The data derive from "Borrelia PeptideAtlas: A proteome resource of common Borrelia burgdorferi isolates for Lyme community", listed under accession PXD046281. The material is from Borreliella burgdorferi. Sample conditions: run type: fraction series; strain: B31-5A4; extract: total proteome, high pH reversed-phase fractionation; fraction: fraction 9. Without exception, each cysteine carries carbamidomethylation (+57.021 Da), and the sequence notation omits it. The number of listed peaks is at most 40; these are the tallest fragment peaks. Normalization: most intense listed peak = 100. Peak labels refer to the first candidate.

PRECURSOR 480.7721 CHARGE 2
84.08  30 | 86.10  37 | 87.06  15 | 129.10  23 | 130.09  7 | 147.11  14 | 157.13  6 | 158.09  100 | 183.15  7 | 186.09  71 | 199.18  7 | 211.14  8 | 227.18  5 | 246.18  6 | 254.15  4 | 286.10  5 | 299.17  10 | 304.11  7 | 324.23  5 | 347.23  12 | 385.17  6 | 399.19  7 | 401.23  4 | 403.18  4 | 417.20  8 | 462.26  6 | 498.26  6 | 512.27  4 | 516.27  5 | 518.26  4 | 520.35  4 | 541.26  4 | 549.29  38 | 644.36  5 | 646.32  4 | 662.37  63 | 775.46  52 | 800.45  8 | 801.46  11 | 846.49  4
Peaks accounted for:
ion	m/z
y3 +SKI	347.23
y4 +N[Deamidated]	462.26
y6 +SL	662.37
y7 +L	775.46
b2 +AN	186.09
b3 +L	299.17
y6-H2O	644.36
a2	158.09
internal SLN[Deamidated]S	403.18
imm K-NH3	84.08
imm L/I	86.10
imm N	87.06
Putative peptide: ANLSLN[Deamidated]SKI
P(correct): 98%
Modifications: deamidation on N6 | Chemical formula: C41H73N11O15 | Monoisotopic mass: 959.5288 Da | Matched intensity: 65% | Bonds covered: 4 of 8 | Neutral mass: 959.530 Da | Order not fixed by the main ion series: A1-N2, S4-L5, S7-I9